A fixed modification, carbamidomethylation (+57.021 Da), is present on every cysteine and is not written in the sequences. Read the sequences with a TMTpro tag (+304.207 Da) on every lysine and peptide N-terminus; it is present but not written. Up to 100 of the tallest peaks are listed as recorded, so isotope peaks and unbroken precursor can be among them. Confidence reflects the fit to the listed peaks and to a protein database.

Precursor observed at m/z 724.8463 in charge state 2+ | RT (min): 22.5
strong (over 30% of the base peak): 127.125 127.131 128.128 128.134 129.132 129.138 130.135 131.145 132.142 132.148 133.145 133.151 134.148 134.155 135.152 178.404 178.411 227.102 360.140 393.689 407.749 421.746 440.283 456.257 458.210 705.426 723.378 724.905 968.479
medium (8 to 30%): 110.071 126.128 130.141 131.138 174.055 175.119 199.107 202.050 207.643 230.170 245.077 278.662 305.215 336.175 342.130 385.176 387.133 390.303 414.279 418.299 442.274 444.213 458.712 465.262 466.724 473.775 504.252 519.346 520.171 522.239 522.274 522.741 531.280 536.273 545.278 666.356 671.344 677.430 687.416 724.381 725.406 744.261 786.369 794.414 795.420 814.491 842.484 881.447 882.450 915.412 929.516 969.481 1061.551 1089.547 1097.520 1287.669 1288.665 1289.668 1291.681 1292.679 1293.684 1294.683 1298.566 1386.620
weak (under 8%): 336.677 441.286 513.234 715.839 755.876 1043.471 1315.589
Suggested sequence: LTWHSCPED, confident, 99%
Calculated monoisotopic mass: 1447.6727 Da
Intensity explained: 50%
Cleavages seen: 6 of 8
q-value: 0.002
Protein match: Chromobox protein homolog 3 (CBX3, Q13185)
Taxon: Homo sapiens
Order not fixed by the main ion series: P7-D9
Peak identities:
360.140  y3 +PED
520.171  y4 +C
744.261  y6 +HS
418.299  b1 +L
519.346  b2 +T
705.426  b3 +W
842.484  b4 +H
421.746  b4^2
929.516  b5 +S
465.262  b5^2
1089.547  b6 +C
545.278  b6^2
245.077  y2-H2O
342.130  y3-H2O
687.416  b3-H2O
456.257  b5-H2O^2
536.273  b6-H2O^2
390.303  a1
677.430  a3
814.491  a4
1061.551  a6
715.839  precursor-H2O^2
387.133  int CPE
110.071  immonium H
305.215  tag ion
126.128  tag reporter
127.125  tag reporter
127.131  tag reporter
128.128  tag reporter
128.134  tag reporter
129.132  tag reporter
129.138  tag reporter
130.135  tag reporter
130.141  tag reporter
131.138  tag reporter
131.145  tag reporter
132.142  tag reporter
132.148  tag reporter
133.145  tag reporter
133.151  tag reporter
134.148  tag reporter
134.155  tag reporter
135.152  tag reporter

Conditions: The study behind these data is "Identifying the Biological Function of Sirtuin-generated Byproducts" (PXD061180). The sample comes from Homo sapiens. Experimental condition: strain: HCT116; material: cell lysate; extract: soluble fraction after 48-58 °C heat gradient; multiplexed treatments: water control, O-acetyl-ADP-ribose, ADP-ribose, nicotinamide, NAD, AMP (1 mM each). Proteolysis was carried out with trypsin. Peptides were fragmented with HCD and the spectra were recorded on Orbitrap Fusion Lumos.